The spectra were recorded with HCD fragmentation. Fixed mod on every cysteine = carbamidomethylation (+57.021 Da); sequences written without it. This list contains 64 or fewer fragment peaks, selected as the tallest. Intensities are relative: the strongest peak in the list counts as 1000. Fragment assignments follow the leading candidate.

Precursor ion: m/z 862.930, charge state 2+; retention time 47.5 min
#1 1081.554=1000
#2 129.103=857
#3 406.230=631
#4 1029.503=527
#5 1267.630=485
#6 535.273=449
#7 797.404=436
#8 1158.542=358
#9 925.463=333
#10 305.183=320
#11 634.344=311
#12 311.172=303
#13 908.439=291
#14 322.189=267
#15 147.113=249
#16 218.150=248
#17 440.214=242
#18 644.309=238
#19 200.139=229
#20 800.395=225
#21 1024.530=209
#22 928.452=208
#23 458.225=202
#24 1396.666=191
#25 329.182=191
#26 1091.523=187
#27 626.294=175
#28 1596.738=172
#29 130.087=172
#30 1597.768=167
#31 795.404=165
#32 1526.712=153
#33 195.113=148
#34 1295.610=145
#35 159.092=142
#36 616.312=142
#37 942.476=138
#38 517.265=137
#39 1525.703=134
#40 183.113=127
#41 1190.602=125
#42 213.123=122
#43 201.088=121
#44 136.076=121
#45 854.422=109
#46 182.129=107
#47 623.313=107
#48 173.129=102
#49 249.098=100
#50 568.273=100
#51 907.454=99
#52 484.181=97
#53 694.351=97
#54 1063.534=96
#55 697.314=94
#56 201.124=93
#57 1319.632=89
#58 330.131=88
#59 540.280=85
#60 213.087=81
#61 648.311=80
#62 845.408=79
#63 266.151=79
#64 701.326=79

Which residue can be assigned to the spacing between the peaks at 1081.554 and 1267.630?
Measured gap 186.076 versus residue mass 186.079: a match to tryptophan (W).

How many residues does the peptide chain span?
The peptide has 15 residues.

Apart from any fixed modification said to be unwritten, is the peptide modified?
No, there is none to report.

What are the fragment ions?
147.113 = y(1) +K | 218.150 = y(2) +A | 305.183 = y(3) +S | 406.230 = y(4) +T | 535.273 = y(5) +E | 634.344 = y(6) +V | 797.404 = y(7) +Y | 925.463 = y(8) +Q | 1024.530 = y(9) +V | 1081.554 = y(10) +G | 1267.630 = y(11) +W | 1396.666 = y(12) +E | 200.139 = b(2) +KA | 329.182 = b(3) +E | 458.225 = b(4) +E | 644.309 = b(5) +W | 701.326 = b(6) +G | 800.395 = b(7) +V | 928.452 = b(8) +Q | 1091.523 = b(9) +Y | 1319.632 = b(11) +VE | 129.103 = y(1)-H2O | 130.087 = y(1)-NH3 | 201.124 = y(2)-NH3 | 517.265 = y(5)-H2O | 907.454 = y(8)-H2O | 908.439 = y(8)-NH3 | 1063.534 = y(10)-H2O | 182.129 = b(2)-H2O | 183.113 = b(2)-NH3 | 311.172 = b(3)-H2O | 440.214 = b(4)-H2O | 626.294 = b(5)-H2O | 616.312 = a(5) | 854.422 = precursor-NH3^2 | 201.088 = internal AE | 330.131 = internal AEE | 136.076 = immonium Y | 159.092 = immonium W

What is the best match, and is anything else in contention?
KAEEWGVQYVETSAK (confidence 99%)